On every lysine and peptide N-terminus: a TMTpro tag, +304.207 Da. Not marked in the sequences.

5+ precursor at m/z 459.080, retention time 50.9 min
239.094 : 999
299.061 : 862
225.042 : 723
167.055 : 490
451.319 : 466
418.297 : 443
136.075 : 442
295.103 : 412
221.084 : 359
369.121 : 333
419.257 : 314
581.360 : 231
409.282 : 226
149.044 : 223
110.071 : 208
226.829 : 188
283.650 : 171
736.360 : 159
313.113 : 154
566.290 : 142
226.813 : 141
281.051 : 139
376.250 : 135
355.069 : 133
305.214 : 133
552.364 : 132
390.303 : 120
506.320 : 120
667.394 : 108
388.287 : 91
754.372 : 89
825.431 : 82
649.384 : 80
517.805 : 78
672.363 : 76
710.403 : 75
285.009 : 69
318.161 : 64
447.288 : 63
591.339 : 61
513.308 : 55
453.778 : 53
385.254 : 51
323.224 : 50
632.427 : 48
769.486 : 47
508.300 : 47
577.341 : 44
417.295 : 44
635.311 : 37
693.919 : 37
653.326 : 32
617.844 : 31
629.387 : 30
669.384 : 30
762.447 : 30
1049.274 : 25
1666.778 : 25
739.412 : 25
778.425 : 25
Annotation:
- 451.319: y1 +K
- 409.282: y4^2 +PLR
- 506.320: y6^2 +GH
- 629.387: y8^2 +FV
- 508.300: y10^3 +HQ
- 418.297: b1 +I
- 632.427: b3 +LT
- 769.486: b4 +H
- 453.778: b5^2 +H
- 517.805: b6^2 +Q
- 591.339: b7^2 +F
- 669.384: b9^2 +VG
- 390.303: a1
- 110.071: H immonium
- 305.214: cleaved tag
Proposed peptide: ILTHHQFVGHPLRK
Estimated confidence: near certain, 99%
Formula: C94[13C]14H173N27[15N]4O23 | Share of listed intensity explained: 20% | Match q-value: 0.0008 | Source protein: NADH-quinone oxidoreductase subunit C/D (nuoC, Q6MIR5) | Protein's organism: Bdellovibrio bacteriovorus

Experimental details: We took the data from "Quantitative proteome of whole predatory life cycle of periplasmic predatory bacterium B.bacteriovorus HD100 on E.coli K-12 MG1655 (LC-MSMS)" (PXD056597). Source species: Bdellovibrio bacteriovorus HD100. The sample: strain: HD100 and K-12 MG1655; material: cell pellet; genotype: wild type; medium: Ca/HEPES buffer. Enzyme: trypsin. The instrument used was Orbitrap Fusion Lumos.